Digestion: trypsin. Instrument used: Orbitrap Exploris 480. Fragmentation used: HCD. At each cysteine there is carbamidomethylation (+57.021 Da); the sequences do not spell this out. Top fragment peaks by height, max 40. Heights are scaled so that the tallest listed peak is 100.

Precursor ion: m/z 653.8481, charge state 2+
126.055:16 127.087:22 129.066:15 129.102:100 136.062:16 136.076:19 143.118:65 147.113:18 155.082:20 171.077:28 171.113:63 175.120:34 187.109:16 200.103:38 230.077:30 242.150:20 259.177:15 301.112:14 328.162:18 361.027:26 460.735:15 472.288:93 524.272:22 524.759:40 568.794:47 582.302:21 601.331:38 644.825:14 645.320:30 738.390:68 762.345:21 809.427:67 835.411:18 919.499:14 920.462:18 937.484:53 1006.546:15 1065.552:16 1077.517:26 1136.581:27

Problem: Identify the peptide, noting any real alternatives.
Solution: {"AVAQQAHEPISR": "confident, 99%"}

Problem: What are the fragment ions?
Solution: [(143.12, "a2"), (171.11, "b2"), (175.12, "y1"), (200.10, "int AQ"), (242.15, "b3"), (328.16, "int AQQ"), (460.74, "y8-NH3^2+"), (472.29, "y4"), (524.27, "y9-H2O^2+"), (524.76, "y9-NH3^2+"), (568.79, "y10^2+"), (601.33, "y5"), (738.39, "y6"), (809.43, "y7"), (835.41, "b8"), (920.46, "y8-NH3"), (937.48, "y8"), (1065.55, "y9"), (1136.58, "y10")]

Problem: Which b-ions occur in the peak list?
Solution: b2, b3 and b8.

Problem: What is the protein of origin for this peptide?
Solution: G protein subunit beta (STE4, A0ABP0CF41, Sporothrix eucalyptigena), residues 46 to 57; number of other genes with the same peptide: 1.

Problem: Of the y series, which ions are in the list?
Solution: y1, y4, y5, y6, y7, y8, y9 and y10.